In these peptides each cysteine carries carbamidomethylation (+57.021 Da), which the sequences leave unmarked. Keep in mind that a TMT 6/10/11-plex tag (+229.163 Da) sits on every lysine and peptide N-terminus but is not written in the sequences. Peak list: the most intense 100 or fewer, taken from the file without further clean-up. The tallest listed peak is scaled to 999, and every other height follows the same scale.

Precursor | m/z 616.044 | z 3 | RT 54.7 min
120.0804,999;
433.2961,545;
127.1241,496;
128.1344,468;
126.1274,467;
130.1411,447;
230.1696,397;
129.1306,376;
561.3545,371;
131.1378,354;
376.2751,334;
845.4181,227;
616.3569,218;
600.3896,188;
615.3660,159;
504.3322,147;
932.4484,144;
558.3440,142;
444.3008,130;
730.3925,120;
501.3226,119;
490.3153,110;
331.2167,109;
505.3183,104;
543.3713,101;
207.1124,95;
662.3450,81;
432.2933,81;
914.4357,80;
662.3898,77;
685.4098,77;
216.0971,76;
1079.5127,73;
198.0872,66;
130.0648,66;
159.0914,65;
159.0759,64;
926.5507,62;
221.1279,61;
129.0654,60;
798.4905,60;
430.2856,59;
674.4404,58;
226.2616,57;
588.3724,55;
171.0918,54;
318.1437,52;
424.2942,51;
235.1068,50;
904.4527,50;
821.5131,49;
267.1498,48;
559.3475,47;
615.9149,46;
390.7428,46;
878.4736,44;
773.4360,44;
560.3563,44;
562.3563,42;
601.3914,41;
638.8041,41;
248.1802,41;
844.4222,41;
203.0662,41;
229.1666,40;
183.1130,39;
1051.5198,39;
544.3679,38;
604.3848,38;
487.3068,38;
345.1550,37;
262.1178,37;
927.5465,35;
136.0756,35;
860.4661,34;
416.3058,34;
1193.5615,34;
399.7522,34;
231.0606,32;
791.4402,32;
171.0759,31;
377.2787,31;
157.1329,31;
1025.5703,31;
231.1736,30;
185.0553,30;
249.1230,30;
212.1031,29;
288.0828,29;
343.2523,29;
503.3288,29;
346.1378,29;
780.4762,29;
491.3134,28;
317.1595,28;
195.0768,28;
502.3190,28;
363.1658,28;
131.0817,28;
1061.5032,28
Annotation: 376.28 = y1, 490.32 = y2, 561.35 = y3, 674.44 = y4, 821.51 = y5, 430.29 = b2, 543.37 = b3, 600.39 = b4, 798.49 = b6, 926.55 = b7, 780.48 = b6-H2O, 120.08 = F immonium, 230.17 = intact tag, 126.13 = reporter, 127.12 = reporter, 128.13 = reporter, 129.13 = reporter, 130.14 = reporter, 131.14 = reporter, 231.17 = intact tag 13C, 377.28 = y1 13C, 562.36 = y3 13C, 601.39 = b4 13C, 927.55 = b7 13C
Best match: VTLGPTQVFLANK 0.99
Modifications: only the fixed ones | Monoisotopic mass: 1845.1130 Da | Bonds covered: 10 of 12 | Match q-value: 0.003 | Species: Homo sapiens

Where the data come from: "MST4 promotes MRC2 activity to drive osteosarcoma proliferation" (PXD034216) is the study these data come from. This sample is of Homo sapiens origin. Sample details: strain: SaOS-2; material: osteosarcoma cells; tmt mix: MST4 overexpression and empty vector control, three replicates each. Digestion of the proteins employed trypsin. Fragmentation was carried out by HCD, with Orbitrap Fusion as the instrument.